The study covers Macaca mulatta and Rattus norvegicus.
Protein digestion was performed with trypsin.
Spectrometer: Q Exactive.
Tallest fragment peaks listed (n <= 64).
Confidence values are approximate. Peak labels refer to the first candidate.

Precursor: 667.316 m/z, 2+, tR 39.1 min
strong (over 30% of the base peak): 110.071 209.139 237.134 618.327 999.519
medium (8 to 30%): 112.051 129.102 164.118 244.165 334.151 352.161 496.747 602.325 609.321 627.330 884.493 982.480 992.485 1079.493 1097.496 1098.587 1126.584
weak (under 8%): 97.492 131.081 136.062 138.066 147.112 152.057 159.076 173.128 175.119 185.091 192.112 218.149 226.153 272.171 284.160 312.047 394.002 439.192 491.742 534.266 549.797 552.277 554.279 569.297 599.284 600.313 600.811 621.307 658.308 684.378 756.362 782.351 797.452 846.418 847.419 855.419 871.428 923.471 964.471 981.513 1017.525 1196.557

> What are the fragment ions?
y1 +K 147.112, y2 +P 244.165, y6 782.351, y8 +SL 982.480, y8++ 491.742, y9 +D 1097.496, y10 +V 1196.557, b2 +HV 237.134, b3 +D 352.161, b4 +S 439.192, b5 +L 552.277, b8 +SQR 923.471, y1-H2O 129.102, y2-H2O 226.153, y6-H3PO4 684.378, y7-H3PO4 797.452, y8-H3PO4 884.493, y8-H2O 964.471, y9-H3PO4 999.519, y9-H2O 1079.493, y10-H3PO4 1098.587, y10-H3PO4++ 549.797, b3-H2O 334.151, b5-H2O 534.266, b9-H3PO4 992.485, b9-H3PO4++ 496.747, a2 209.139, precursor-H3PO4++ 618.327, precursor-H2O++ 658.308, imm(H) 110.071

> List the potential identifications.
HVDSLSQRS[Phospho]PK, secure

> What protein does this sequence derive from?
Septin 9 (SEPTIN9, A0A1D5RAF7, Macaca mulatta), residues 122 to 132 (shared; other genes: 2).

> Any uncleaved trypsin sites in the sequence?
The chain stayed uncut after R8, which makes 1.